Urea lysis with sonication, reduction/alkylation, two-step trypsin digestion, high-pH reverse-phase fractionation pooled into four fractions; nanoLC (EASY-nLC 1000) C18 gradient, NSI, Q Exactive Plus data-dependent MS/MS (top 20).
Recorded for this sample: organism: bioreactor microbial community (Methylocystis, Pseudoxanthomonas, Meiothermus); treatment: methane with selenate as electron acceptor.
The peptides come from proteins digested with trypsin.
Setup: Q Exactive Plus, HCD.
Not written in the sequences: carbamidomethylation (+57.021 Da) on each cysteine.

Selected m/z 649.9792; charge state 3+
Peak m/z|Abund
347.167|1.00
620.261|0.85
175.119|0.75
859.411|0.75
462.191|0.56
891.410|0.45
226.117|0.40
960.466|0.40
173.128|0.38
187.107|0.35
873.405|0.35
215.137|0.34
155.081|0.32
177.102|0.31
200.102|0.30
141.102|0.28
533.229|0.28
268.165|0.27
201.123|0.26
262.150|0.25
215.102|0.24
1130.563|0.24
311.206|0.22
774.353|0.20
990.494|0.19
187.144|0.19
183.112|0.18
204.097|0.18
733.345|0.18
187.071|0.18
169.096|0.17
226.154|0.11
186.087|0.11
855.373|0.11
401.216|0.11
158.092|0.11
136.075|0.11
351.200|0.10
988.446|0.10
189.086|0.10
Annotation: 158.092 -> y1-NH3, 173.128 -> a2, 175.119 -> y1, 183.112 -> b2-H2O, 187.071 -> int AN[Deamidated], 187.144 -> int TI-CO, 189.086 -> int TS, 200.102 -> int AQ, 201.123 -> b2, 215.137 -> int TI, 347.167 -> y3, 462.191 -> y4, 533.229 -> y5, 620.261 -> y6, 733.345 -> y7, 873.405 -> y9-H2O, 891.410 -> y9, 990.494 -> y10
Peptide candidates:
* VTSNDEIAQVGTISAN[Deamidated]GDR (confidence 99%)
PTMs: deamidation on N16 | Formula: C78H130N24O34 | Theoretical neutral mass: 1946.9181 Da | Bonds covered: 9 of 18 | Measured neutral mass: 1946.916 Da | Residues the ladder does not order: V1-T2, S3-Q9, G11-T12, G17-D18